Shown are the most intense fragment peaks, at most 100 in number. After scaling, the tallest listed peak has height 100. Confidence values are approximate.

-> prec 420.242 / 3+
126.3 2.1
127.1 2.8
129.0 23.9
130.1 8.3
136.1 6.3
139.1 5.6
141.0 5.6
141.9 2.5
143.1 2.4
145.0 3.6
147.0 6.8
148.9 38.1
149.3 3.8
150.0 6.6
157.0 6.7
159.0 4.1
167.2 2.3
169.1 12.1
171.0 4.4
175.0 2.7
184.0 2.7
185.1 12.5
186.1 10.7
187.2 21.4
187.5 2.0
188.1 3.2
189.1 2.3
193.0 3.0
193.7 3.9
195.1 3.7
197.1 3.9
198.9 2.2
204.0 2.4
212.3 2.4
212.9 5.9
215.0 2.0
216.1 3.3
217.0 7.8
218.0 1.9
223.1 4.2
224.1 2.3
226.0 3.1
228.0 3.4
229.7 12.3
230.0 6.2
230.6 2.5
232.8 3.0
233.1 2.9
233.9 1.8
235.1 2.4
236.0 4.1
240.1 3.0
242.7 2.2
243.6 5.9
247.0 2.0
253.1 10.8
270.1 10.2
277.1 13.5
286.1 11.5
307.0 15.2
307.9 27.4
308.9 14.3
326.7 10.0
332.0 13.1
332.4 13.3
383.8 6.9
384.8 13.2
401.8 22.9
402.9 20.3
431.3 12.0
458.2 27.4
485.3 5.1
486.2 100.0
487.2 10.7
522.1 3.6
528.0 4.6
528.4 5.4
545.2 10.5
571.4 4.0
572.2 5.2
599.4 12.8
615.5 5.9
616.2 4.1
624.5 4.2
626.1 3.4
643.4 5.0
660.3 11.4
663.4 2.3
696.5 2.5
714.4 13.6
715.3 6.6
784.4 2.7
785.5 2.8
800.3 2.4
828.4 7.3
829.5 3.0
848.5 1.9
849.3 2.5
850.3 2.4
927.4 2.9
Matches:
1) ELKDEVTRLR (0.60)
Observed mass: 1257.704 Da
Labelled peaks: 545.2 is y4+ | 714.4 is b6+ | 270.1 is y2-H2O+ | 458.2 is a4+ | 486.2 is b4+ or b8++ | 715.3 is b6+ iso1

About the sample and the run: Cleavage enzyme: trypsin. These spectra were measured on Orbitrap Fusion. Fragment m/z values are accurate only to about 0.5.